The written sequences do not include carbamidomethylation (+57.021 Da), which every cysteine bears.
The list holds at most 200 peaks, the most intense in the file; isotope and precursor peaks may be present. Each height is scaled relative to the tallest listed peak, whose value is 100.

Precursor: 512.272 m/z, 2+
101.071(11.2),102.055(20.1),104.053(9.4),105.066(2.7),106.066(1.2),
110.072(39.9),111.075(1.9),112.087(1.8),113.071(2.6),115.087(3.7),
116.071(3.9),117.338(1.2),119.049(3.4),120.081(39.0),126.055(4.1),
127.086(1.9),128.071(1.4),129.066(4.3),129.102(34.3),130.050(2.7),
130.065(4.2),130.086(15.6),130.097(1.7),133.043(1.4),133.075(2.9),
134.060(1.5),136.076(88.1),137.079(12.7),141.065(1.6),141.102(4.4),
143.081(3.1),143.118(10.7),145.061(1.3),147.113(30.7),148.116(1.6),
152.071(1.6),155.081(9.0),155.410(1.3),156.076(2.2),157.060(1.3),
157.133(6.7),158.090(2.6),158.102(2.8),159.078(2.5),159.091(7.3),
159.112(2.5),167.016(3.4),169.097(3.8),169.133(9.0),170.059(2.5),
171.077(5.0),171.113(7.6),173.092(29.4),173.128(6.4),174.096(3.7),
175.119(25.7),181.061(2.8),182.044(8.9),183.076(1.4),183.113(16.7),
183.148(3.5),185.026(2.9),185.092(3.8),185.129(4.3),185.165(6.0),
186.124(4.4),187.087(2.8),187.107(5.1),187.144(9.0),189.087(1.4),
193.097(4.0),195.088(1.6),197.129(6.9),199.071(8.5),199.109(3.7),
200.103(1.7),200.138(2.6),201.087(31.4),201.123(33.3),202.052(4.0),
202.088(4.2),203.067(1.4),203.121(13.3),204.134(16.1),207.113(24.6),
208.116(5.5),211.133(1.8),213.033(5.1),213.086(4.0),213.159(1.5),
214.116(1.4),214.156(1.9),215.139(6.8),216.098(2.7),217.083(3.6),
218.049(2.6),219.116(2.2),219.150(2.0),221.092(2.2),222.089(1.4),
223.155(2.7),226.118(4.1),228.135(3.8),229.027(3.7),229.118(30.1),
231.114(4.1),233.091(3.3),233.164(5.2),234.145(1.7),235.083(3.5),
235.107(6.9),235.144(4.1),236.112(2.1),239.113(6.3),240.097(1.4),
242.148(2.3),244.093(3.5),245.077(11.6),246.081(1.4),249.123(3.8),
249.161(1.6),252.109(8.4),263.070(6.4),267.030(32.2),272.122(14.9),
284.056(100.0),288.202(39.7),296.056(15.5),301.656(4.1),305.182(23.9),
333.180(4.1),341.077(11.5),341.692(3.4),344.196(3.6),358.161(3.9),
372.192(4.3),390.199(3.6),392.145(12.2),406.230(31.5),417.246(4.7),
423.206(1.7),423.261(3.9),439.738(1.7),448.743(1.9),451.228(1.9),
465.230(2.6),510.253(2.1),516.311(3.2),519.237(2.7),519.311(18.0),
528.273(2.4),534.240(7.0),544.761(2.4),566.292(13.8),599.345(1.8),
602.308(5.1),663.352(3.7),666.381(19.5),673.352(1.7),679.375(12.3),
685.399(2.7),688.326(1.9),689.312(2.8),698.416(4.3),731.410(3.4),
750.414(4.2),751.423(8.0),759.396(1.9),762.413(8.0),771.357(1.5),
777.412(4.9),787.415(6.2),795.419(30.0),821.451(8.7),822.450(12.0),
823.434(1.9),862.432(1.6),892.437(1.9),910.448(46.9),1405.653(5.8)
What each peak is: y1 +K 147.113, y2 +G 204.134, y3 +T 305.182, y4 +T 406.230, y5 +L 519.311, y6 +F 666.381, y7 +E 795.419, y8 +D 910.448, b2 +ID 229.118, b3 +E 358.161, y1-H2O 129.102, y1-NH3 130.086, y2-H2O 186.124, y2-NH3 187.107, y7-H2O 777.412, y8-H2O 892.437, a2 201.123, int. EFL-H2O 372.192, int. EFL 390.199, int. DEF 392.145, imm E 102.055, imm F 120.081, y1 13C 148.116
Putative IDs:
1. IDEFLTTGK [99%]
Mods: none; Elemental formula: C46H74N10O16; Calculated monoisotopic mass: 1022.5284 Da; Backbone bonds with an ion: 8 of 8; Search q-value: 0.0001; Protein's organism: Danio rerio

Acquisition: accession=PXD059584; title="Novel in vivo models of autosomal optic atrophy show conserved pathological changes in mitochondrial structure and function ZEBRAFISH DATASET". The sample was prepared from Danio rerio. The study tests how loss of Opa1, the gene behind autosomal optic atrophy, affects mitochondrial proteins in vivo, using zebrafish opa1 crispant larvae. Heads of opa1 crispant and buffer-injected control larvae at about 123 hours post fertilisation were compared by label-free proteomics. Experimental condition: material: larval heads. Proteins were digested with trypsin. The experiment used Q Exactive as its mass spectrometer. These are deconvoluted peaks, so an ion of higher charge, the precursor included, can appear at its 1+ m/z.